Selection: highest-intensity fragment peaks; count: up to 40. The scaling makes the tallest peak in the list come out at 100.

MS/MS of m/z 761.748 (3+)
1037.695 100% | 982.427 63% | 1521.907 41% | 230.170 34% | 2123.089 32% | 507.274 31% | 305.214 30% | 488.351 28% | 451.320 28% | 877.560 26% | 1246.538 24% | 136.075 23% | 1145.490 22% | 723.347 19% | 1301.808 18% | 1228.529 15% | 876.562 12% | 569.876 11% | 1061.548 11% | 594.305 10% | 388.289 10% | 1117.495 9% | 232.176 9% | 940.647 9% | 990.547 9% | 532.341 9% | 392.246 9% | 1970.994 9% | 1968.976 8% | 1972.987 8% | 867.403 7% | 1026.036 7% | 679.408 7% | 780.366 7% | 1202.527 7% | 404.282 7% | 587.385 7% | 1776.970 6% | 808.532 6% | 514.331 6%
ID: (+304.21)-SDSEGSDYTPGK(+304.21)K(+304.21) (near certain)
Modified residues: a TMTpro tag on the N-terminus, a TMTpro tag on K12 and a TMTpro tag on K13 | Molecular formula: C80[13C]21H162N18[15N]6O34 | Monoisotopic mass: 2282.2212 Da | Share of listed intensity explained: 61% | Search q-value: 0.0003 | From protein: Chromodomain-helicase-DNA-binding protein 4 (Chd4, Q6PDQ2) | Location: 96-108 | Organism: Mus musculus
Annotation:
- 136.075: immonium Y
- 305.214: tag ion
- 392.246: b1
- 451.320: y1
- 507.274: b2
- 569.876: y5 2+
- 587.385: internal PGK(+304.21)
- 594.305: b3
- 723.347: b4
- 780.366: b5
- 867.403: b6
- 940.647: y3
- 982.427: b7
- 1037.695: y4
- 1117.495: a8
- 1145.490: b8
- 1228.529: b9-H2O
- 1246.538: b9
- 1301.808: y6
- 1776.970: y11

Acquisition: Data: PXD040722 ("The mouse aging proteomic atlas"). Organism of origin: Mus musculus. Sample conditions: strain: C57BL/6J; genotype: wild type; mixed in run: ages 6, 15, 24 and 30 months. The proteins underwent trypsin digestion. Which instrument? Orbitrap Fusion Lumos.